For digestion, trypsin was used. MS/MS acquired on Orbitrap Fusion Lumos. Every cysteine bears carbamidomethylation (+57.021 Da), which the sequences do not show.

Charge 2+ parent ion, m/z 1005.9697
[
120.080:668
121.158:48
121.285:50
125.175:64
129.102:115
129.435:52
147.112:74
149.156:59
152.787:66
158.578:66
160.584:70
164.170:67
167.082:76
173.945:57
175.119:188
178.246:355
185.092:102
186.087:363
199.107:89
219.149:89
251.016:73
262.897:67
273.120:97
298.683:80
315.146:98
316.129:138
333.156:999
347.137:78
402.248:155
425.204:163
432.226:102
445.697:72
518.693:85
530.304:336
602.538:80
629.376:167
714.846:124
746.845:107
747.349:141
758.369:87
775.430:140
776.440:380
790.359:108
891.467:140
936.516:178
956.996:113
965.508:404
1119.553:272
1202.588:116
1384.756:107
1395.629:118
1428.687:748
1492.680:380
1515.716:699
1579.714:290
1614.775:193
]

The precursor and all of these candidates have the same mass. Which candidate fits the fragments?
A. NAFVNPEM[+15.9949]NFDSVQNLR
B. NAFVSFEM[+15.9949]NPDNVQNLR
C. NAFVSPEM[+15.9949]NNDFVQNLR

C. Matches among the b and y ions: 9 for A, 11 for B and 15 for C.

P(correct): 99%
Fragment ions: 333.156 b(3), 1428.687 y(12)-CH4SO, 1515.716 y(13)-CH4SO, 120.080 immonium F, 1492.680 y(12), 776.440 y(6), 186.087 b(2), 530.304 y(4), 1579.714 y(13), 1119.553 y(9), 1614.775 y(14)-CH4SO, 175.119 y(1), 629.376 y(5), 402.248 y(3), 747.349 y(12)^2 iso1, 891.467 y(7), 316.129 b(3)-NH3, 714.846 y(12)-CH4SO^2, 1395.629 y(11), 1202.588 y(10)-CH4SO, 790.359 y(13)^2, 746.845 y(12)^2, 432.226 b(4), 185.092 int. SP, 315.146 b(3)-H2O, 167.082 int. SP-H2O